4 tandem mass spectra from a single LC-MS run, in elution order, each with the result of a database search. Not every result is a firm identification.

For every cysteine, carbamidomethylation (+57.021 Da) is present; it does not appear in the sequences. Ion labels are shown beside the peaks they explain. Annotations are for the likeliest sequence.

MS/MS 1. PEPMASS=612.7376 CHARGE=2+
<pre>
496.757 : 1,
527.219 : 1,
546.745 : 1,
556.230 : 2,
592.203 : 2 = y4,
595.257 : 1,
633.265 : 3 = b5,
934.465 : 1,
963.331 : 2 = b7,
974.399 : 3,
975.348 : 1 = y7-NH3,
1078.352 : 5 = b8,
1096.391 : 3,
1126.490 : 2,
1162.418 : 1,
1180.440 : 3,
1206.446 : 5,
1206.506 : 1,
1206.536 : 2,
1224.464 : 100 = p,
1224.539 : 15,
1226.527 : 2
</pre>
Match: TMREDY(ph)SDK (prob. 0.90)
PTMs: phosphorylation on Y6
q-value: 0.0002
Stretches of unproven order: T1-D5, Y6-S7

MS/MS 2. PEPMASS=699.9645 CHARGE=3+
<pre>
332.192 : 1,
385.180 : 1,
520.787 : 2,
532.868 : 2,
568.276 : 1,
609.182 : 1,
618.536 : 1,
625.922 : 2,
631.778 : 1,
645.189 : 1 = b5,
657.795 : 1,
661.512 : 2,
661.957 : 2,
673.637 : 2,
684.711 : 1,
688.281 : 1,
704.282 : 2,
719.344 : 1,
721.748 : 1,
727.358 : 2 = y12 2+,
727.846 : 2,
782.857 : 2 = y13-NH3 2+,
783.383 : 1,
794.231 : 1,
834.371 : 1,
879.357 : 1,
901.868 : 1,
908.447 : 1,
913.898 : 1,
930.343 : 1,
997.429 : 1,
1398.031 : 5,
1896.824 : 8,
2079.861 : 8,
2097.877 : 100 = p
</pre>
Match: DSAY(ph)QSITHY(ph)RPVSASR (prob. 0.10) or DSAY(ph)QSITHYRPVS(ph)ASR (prob. 0.10) or DSAY(ph)QS(ph)ITHYRPVSASR (prob. 0.10) or DS(ph)AYQSITHY(ph)RPVSASR (prob. 0.05) or something unlisted (prob. 0.65)

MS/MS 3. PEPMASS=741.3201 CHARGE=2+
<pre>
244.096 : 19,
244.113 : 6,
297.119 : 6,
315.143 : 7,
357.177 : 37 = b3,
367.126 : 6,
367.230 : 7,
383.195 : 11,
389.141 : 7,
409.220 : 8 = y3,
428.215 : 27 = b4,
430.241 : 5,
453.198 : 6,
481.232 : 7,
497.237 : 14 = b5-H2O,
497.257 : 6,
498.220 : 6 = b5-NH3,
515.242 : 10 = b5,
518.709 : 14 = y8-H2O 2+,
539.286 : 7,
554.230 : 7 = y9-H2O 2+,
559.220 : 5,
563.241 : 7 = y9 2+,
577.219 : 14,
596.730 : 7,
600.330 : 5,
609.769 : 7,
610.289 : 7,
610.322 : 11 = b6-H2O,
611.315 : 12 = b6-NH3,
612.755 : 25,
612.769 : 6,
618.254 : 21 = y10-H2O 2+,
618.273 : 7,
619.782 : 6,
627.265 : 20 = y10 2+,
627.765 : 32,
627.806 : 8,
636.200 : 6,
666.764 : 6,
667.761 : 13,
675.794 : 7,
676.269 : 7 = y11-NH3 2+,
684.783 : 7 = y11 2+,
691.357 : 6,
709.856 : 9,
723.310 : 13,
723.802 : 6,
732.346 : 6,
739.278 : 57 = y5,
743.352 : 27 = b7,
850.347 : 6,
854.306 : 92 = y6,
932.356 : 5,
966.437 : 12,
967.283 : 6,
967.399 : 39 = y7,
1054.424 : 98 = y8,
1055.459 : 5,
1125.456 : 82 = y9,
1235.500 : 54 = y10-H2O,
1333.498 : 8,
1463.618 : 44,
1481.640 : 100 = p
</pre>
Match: IDQASLDY(ph)SYAR (prob. 0.99)
PTMs: phosphorylation on Y8
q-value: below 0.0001
Stretches of unproven order: Y8-S9, Y10-R12

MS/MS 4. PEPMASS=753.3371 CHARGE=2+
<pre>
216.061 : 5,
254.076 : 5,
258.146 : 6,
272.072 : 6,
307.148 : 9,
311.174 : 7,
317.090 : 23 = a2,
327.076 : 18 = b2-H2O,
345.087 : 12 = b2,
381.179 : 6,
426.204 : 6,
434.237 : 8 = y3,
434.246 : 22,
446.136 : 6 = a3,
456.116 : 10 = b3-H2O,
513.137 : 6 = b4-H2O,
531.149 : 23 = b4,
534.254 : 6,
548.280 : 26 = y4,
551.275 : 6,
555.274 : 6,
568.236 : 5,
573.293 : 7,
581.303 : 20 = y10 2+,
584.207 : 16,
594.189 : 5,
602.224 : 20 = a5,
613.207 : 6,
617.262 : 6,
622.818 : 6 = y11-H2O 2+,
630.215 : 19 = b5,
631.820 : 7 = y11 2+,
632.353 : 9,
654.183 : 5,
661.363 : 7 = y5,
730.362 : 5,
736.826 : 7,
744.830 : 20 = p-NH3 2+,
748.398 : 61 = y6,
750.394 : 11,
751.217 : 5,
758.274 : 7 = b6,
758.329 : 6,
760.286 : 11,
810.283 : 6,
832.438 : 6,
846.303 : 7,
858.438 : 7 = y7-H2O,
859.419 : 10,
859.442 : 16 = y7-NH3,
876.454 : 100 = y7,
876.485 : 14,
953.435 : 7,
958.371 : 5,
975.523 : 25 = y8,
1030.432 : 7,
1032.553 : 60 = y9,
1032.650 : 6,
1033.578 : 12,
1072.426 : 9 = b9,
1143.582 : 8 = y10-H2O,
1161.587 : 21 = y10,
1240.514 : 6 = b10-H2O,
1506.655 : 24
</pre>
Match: Y(ph)TEGVQSLNWTK (prob. 0.99)
PTMs: phosphorylation on Y1
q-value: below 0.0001
Stretches of unproven order: W10-K12

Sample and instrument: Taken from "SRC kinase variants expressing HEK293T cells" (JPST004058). Sample origin: Homo sapiens. Protease: trypsin.